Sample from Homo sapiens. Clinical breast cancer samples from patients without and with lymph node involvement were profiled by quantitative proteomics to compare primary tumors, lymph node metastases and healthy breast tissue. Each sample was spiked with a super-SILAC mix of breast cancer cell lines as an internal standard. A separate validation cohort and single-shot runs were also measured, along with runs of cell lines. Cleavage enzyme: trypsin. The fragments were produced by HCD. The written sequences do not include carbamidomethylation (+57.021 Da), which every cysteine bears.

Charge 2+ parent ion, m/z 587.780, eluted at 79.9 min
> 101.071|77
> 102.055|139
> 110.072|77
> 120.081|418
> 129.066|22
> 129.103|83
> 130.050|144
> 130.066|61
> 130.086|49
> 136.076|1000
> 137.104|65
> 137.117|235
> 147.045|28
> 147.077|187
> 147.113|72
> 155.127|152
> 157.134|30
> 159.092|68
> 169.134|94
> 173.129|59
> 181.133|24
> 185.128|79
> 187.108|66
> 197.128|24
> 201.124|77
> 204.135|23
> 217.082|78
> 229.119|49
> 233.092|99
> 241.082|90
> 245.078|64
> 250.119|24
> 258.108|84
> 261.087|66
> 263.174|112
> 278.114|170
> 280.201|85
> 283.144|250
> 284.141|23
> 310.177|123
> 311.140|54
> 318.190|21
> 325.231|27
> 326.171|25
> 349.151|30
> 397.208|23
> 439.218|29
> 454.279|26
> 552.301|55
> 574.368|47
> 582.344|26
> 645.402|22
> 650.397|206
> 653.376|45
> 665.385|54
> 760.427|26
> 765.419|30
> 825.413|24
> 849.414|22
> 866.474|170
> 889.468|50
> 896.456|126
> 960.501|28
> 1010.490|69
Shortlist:
- YNACILEYK with an M+1 precursor (0.90)
Modifications: only the fixed ones | Chemical formula: C53H80N12O16S | Monoisotopic mass: 1172.5536 Da | Protein: DNA damage-binding protein 1 (DDB1, Q16531) | Protein's organism: Homo sapiens | Neutral mass: 1173.545 Da (M+1 peak)
Fragment matches:
mz,ion
102.06,immonium E
129.10,y1-H2O
130.09,y1-NH3
136.08,immonium Y
147.11,y1
250.12,a2
261.09,b2-NH3
278.11,b2
310.18,y2
349.15,b3
439.22,y3
552.30,y4
665.39,y5
825.41,y6
896.46,y7
1010.49,y8